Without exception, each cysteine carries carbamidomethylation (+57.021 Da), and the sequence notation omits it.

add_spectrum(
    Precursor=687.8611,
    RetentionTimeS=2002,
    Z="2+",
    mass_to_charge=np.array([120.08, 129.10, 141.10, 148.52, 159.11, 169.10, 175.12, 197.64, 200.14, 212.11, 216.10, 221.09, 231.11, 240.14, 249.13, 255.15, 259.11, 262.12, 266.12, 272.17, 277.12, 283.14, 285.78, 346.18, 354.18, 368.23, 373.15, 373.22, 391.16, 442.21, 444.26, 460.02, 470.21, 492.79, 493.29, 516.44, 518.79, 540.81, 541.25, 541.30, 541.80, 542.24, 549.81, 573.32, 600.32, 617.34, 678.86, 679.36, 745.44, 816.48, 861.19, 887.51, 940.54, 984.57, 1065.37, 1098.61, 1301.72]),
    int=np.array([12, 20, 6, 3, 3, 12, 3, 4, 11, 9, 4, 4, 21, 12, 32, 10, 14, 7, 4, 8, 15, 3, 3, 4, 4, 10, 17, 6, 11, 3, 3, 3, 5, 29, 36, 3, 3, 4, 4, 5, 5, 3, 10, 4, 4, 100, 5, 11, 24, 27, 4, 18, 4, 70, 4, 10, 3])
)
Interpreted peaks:
120.08,imm(F)
141.10,int. PA-CO
169.10,int. PA
175.12,y1
200.14,int. AK
212.11,int. NP
240.14,int. PAA
249.13,a2
255.15,y2-NH3
259.11,b2-H2O
262.12,int. FN
272.17,y2
277.12,b2
283.14,int. NPA
346.18,int. PFT
354.18,int. NPAA
368.23,int. PAAK
373.15,b3-H2O
373.22,y3
391.16,b3
444.26,y8++
470.21,b4-H2O
492.79,y9++
493.29,y9++ isotope
540.81,y10-H2O++
541.25,b5-H2O
541.30,y10-NH3++
541.80,y10-NH3++ isotope
549.81,y10++
600.32,y5-NH3
617.34,y5
678.86,parent-H2O++
745.44,y6
816.48,y7
887.51,y8
984.57,y9
1098.61,y10
Proposed sequence: EFNPAAKPFTPR [99%]
Modified residues: none | Monoisotopic mass: 1373.7092 Da | Precursor error: -1.1 ppm | Bonds covered: 9 of 11 | Protein match: Ataxin-2-like protein (LOC113495904, A0A7E5VQT9) | Position in protein: 551-562 | Order not shown by the fragments: E1-F2, P8-F9

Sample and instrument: Organism(s): Trichoplusia ni. The sample: strain: High Five cells; material: purified recombinant human UBR4/KCMF1/CALM1 complex with copurified insect proteins; extract: HisTrap affinity and size-exclusion purification. The digestion used trypsin. MS instrument: Orbitrap Exploris 480 | fragmentation: HCD.